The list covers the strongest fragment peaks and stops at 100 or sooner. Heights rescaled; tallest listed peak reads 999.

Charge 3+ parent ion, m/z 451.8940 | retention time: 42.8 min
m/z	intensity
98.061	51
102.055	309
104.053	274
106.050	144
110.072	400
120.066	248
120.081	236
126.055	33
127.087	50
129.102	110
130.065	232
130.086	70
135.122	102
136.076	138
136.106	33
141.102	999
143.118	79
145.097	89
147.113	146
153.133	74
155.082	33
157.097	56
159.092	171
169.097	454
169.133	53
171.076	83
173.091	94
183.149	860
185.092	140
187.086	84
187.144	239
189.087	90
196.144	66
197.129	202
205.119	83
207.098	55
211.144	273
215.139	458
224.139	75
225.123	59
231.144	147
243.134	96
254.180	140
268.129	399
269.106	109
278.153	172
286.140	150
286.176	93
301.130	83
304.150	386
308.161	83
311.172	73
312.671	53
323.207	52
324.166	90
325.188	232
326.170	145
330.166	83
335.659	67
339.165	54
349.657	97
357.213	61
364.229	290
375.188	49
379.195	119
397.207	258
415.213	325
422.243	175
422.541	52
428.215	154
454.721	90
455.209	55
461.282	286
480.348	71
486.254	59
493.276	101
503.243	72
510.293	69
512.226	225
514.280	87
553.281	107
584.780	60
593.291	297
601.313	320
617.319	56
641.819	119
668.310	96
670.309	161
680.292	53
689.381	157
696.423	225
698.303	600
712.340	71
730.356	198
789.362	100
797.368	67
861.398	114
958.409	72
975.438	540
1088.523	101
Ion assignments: 147.113 y(1) +K, 278.153 y(2) +M, 415.213 y(3) +H, 514.280 y(4) +V, 601.313 y(5) +S, 730.356 y(6) +E, 861.398 y(7) +M, 975.438 y(8) +N, 1088.523 y(9) +I, 593.291 y(10) 2+ +P, 641.819 y(11) 2+ +P, 428.215 y(11) 3+, 169.097 b(2) +AP, 493.276 b(5) +PIN, 129.102 y(1)-H2O, 130.086 y(1)-NH3, 712.340 y(6)-H2O, 958.409 y(8)-NH3, 584.780 y(10)-NH3 2+, 141.102 a(2), 324.166 internal SVH, 325.188 internal PIN, 422.243 internal PPIN, 455.209 internal SVHM, 553.281 internal PPINM, 102.055 imm. E, 104.053 imm. M, 110.072 imm. H
Leading candidate: APPINMESVHMK
Confidence in the match: very high, 99%
Other candidates: none
Molecular formula: C58H96N16O17S2 | Cleavages seen: 11 of 11 | Protein: Coatomer subunit delta (ARCN1, P48444) | Species: Homo sapiens | Residues whose order the peaks leave open: none

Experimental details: Sample source (organism): Homo sapiens. Sample conditions: run type: fraction series; material: primary fibroblasts, quiescent; genotype: mixed 1:1: Atg5 knockout and wild type with vector; method: SILAC 13C6 Arg/Lys heavy (wild type) vs light (Atg5-/-), high-pH fractionation, Q Exactive; silac mix: heavy wild type plus vector, light Atg5-/-; fraction: fraction 4. Peptides were fragmented with HCD.